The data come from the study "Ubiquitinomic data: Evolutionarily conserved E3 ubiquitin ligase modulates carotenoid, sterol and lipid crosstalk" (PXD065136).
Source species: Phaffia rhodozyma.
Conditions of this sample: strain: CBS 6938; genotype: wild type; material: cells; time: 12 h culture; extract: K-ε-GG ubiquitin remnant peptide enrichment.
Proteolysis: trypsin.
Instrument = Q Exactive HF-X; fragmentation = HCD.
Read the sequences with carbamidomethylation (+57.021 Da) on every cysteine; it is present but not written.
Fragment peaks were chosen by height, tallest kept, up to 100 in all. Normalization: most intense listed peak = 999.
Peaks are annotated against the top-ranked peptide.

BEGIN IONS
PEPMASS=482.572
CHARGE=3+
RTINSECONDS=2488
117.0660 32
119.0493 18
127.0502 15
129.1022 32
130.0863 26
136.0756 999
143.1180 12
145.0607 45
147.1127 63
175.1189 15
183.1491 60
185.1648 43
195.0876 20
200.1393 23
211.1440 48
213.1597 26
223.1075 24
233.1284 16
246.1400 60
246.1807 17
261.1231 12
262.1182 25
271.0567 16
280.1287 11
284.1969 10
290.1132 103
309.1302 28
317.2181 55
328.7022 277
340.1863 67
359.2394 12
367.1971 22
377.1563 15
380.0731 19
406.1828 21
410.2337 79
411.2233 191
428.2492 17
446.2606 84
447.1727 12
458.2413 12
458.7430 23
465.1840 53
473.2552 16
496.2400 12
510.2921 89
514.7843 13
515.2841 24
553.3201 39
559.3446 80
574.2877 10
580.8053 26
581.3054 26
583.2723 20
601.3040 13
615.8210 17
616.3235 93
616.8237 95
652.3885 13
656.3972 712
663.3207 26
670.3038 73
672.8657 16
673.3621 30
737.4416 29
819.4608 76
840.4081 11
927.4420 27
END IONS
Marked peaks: 147.1127 y1 +K | 367.1971 y3 +GY | 496.2400 y4 +E | 583.2723 y5 +S | 670.3038 y6 +S | 840.4081 y8 +GI | 927.4420 y9 +S | 195.0876 b2 +GH | 309.1302 b3 +N | 406.1828 b4 +P | 663.3207 b7 +ISG | 129.1022 y1-H2O | 130.0863 y1-NH3 | 136.0756 immonium Y
Leading candidate: GHNPISGISSEGYK
Certainty: 0.99
Modified residues: none
Formula: C62H96N18O22
Theoretical neutral mass: 1444.6947 Da
Cleavages seen: 11 of 13
Protein: Cytochrome c oxidase, subunit IV/COX5b (A0A0F7SIN0)
Position in protein: 163-176
Species: Phaffia rhodozyma
Likely also present: GSYPIEAVK [z=2] - 145.0607 b2 | 246.1807 y2 | 317.2181 y3 | 446.2606 y4 | 559.3446 y5 | 656.3972 y6 | 819.4608 y7